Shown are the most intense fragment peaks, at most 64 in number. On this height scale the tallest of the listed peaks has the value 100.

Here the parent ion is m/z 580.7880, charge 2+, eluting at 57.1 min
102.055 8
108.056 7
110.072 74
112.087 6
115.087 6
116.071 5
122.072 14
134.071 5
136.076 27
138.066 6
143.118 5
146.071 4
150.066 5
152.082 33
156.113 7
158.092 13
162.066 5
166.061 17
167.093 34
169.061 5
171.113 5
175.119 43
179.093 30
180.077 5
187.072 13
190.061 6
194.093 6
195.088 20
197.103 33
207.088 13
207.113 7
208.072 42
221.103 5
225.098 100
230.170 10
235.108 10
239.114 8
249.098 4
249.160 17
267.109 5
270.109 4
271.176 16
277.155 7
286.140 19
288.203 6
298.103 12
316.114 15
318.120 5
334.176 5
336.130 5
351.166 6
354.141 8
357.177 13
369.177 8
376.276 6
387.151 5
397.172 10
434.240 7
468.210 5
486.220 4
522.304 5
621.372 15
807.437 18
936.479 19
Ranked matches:
  SHEGEVAYIR (99%)
Calculated monoisotopic mass: 1159.5622 Da | Share of listed intensity explained: 64% | Bonds covered: 6 of 9 | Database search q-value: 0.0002 | Protein's organism: Drosophila melanogaster | Observed mass: 1159.561 Da | Stretches of unproven order: S1-H2, G4-E5, A7-Y8
Identified fragments: E immonium at 102.055 | H immonium at 110.072 | R-NH3 immonium at 112.087 | Y immonium at 136.076 | int VA-CO at 143.118 | y1-NH3 at 158.092 | int EG-H2O at 169.061 | int VA at 171.113 | y1 at 175.119 | int EG at 187.072 | a2 at 197.103 | b2-H2O at 207.088 | int AY-CO at 207.113 | b2 at 225.098 | int AY at 235.108 | int HE-CO at 239.114 | int HE-H2O at 249.098 | int YI-CO at 249.160 | int HE at 267.109 | y2-NH3 at 271.176 | int YI at 277.155 | int GEV at 286.140 | y2 at 288.203 | int EGE-H2O at 298.103 | int EGE at 316.114 | int VAY at 334.176 | b3-H2O at 336.130 | b3 at 354.141 | int GEVA at 357.177 | y3-NH3 at 434.240 | y4 at 522.304 | y5 at 621.372 | y7 at 807.437 | y8 at 936.479

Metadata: The sample material stems from Drosophila melanogaster. Cleaved with trypsin. Fragmented by HCD.